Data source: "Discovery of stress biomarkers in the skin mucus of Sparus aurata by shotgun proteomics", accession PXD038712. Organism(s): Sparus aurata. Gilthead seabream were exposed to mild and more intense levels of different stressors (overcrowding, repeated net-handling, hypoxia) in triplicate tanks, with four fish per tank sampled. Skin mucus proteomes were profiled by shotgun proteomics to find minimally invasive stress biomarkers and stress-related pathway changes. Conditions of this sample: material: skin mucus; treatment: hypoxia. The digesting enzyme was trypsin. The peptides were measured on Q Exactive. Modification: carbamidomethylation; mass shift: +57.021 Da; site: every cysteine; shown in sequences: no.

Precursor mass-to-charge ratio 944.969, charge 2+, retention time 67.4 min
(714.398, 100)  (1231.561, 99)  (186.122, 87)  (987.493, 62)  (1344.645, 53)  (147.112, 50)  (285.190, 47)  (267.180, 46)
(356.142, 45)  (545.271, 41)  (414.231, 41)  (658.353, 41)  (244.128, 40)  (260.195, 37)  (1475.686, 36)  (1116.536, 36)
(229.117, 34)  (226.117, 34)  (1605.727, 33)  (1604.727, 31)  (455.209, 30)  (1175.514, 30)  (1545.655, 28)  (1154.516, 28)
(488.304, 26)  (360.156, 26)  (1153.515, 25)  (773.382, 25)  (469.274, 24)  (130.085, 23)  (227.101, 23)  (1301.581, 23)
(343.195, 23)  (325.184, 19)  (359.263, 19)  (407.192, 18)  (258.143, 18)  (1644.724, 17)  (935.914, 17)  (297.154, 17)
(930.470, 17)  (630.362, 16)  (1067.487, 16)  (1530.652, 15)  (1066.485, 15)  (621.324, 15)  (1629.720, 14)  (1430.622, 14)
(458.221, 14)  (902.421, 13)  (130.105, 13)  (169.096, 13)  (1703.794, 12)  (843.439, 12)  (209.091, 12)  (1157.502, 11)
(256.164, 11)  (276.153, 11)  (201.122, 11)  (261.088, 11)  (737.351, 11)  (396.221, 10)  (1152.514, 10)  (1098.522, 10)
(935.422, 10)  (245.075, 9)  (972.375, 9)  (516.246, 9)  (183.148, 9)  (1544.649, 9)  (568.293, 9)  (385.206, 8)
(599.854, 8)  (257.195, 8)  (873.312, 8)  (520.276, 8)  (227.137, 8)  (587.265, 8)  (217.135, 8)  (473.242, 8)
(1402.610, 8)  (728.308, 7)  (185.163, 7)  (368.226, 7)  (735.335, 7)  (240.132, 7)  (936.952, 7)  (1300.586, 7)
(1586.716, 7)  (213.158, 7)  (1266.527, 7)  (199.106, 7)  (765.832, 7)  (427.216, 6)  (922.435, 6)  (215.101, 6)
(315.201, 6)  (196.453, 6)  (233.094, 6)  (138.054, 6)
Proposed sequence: GKVEMIDEGSEPEEVIK, firm, 99%
Modified residues: none | Monoisotopic mass: 1887.9136 Da | Share of listed intensity explained: 68% | Backbone bonds with an ion: 14 of 16 | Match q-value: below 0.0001 | Organism: Sparus aurata | Residues whose order the peaks leave open: G1-K2, P12-E13
Interpreted peaks: 147.112 (y_1), 260.195 (y_2), 359.263 (y_3), 488.304 (y_4), 714.398 (y_6), 843.439 (y_7), 930.470 (y_8), 987.493 (y_9), 1116.536 (y_10), 1231.561 (y_11), 1344.645 (y_12), 1475.686 (y_13), 1604.727 (y_14), 1703.794 (y_15), 186.122 (b_2), 285.190 (b_3), 414.231 (b_4), 545.271 (b_5), 658.353 (b_6), 773.382 (b_7), 902.421 (b_8), 1175.514 (b_11), 1530.652 (b_14), 765.832 (b_14(2+)), 1629.720 (b_15), 130.085 (y_1-NH3), 1098.522 (y_10-H2O), 1586.716 (y_14-H2O), 169.096 (b_2-NH3), 267.180 (b_3-H2O), 396.221 (b_4-H2O), 1157.502 (b_11-H2O), 257.195 (a_3), 630.362 (a_6), 185.163 (int(VI-CO)), 199.106 (int(EP-CO)), 201.122 (int(VE-CO)), 209.091 (int(EP-H2O)), 213.158 (int(VI)), 227.101 (int(EP)), 229.117 (int(VE)), 233.094 (int(EM-CO)), 245.075 (int(DE)), 261.088 (int(EM)), 356.142 (int(EPE)), 360.156 (int(VEM)), 455.209 (int(PEEV)), 473.242 (int(VEMI)), 568.293 (int(PEEVI)), 1605.727 (y_14 13C)
Likely interfering peptide: DKVDEFSGSNADTLMEK, charge 2, m/z 943.43; its peaks: 244.128 (b_2), 276.153 (y_2), 343.195 (b_3), 407.192 (y_3), 458.221 (b_4), 520.276 (y_4), 587.265 (b_5), 621.324 (y_5), 1152.514 (y_11)